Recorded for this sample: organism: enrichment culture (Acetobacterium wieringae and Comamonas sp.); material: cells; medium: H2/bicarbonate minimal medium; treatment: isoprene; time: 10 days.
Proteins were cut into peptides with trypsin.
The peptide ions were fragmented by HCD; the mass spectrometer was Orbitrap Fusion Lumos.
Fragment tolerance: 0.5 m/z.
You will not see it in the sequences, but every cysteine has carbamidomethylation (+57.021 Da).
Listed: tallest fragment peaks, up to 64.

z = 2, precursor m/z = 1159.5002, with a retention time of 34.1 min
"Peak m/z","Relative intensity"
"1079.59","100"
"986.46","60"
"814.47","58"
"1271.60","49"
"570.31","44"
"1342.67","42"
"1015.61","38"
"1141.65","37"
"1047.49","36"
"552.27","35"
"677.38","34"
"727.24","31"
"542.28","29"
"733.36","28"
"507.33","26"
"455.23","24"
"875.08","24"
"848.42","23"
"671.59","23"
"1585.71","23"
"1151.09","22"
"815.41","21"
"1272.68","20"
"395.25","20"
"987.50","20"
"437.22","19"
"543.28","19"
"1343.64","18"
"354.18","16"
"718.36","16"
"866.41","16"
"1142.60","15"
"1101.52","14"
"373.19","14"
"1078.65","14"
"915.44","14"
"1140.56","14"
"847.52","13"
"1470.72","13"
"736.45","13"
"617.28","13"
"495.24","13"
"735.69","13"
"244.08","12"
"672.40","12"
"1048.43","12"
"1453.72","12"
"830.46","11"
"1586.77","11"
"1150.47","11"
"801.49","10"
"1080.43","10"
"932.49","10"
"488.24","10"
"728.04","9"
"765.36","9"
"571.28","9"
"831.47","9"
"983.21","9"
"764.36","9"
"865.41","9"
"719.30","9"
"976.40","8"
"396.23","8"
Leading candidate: [Gln->pyro-Glu]-QELTDYDQAIGDGDHGINMSR
Certainty: almost certain
Runners-up: none found
Modified residues: cyclisation to pyroglutamate on the N-terminus | Elemental formula: C95H144N28O38S | Calculated mass: 2316.9917 Da | Mass error: -2.5 ppm | Share of listed intensity explained: 58% | Bonds covered: 12 of 20 | Measured neutral mass: 2316.986 Da | Stretches of unproven order: Q1-L3, I10-G11, G13-D14, G16-I17, N18-R21
Ion assignments: 507.33 [y4] | 677.38 [y6] | 814.47 [y7] | 986.46 [y9] | 1101.52 [y10] | 1271.60 [y12] | 1342.67 [y13] | 1470.72 [y14] | 1585.71 [y15] | 875.08 [y16^2] | 932.49 [y17^2] | 983.21 [y18^2] | 354.18 [b3] | 455.23 [b4] | 570.31 [b5] | 733.36 [b6] | 848.42 [b7] | 976.40 [b8] | 1047.49 [b9] | 1140.56 [y11-18] | 1453.72 [y14-17] | 437.22 [b4-18] | 552.27 [b5-18] | 830.46 [b7-18] | 542.28 [a5] | 1150.47 [prec-18^2] | 571.28 [b5 iso1] | 815.41 [y7 iso1] | 987.50 [y9 iso1] | 1048.43 [b9 iso1] | 1272.68 [y12 iso1] | 1343.64 [y13 iso1] | 1586.77 [y15 iso1]